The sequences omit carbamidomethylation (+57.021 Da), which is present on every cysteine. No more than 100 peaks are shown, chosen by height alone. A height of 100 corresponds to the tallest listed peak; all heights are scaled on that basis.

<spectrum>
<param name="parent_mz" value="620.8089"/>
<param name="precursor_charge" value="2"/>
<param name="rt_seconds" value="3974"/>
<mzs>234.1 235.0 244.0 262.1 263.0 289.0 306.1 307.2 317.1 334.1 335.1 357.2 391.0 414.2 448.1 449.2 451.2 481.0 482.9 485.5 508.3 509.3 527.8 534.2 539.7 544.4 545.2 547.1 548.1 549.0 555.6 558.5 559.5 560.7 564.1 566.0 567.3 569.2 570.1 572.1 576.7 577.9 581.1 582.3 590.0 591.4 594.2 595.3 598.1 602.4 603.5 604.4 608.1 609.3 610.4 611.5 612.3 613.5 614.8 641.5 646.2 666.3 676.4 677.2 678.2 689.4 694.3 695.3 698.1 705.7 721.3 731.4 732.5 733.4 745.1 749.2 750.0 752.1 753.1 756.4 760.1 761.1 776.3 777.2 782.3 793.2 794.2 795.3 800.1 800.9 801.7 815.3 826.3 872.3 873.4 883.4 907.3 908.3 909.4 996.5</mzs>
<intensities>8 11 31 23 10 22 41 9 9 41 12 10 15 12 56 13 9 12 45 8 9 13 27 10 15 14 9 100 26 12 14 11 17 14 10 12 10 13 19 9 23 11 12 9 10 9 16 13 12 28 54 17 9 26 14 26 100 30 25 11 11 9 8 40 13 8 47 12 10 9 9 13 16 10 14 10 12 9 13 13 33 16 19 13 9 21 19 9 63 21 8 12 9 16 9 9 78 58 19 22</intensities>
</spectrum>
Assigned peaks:
262.1 y2
391.0 y3
448.1 y4
547.1 y5
646.2 y6
760.1 y7
907.3 y8
334.1 b2
694.3 b5
793.2 b6
244.0 y2-H2O
677.2 b5-NH3
776.3 b6-NH3
306.1 a2
449.2 y4 isotope
548.1 y5 isotope
678.2 b5-NH3 isotope
695.3 b5 isotope
761.1 y7 isotope
908.3 y8 isotope
Possible sequences:
  WFFNVVGESR 99%
Mods: none | Monoisotopic mass: 1239.6037 Da | Intensity explained: 35% | Cleavages seen: 7 of 9 | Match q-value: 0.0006 | Precursor neutral mass: 1239.603 Da | Residues the ladder does not order: W1-F2, S9-R10

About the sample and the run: Cleaved with trypsin. The method of fragmentation was CID. Expect fragment mass errors of up to 0.5 m/z.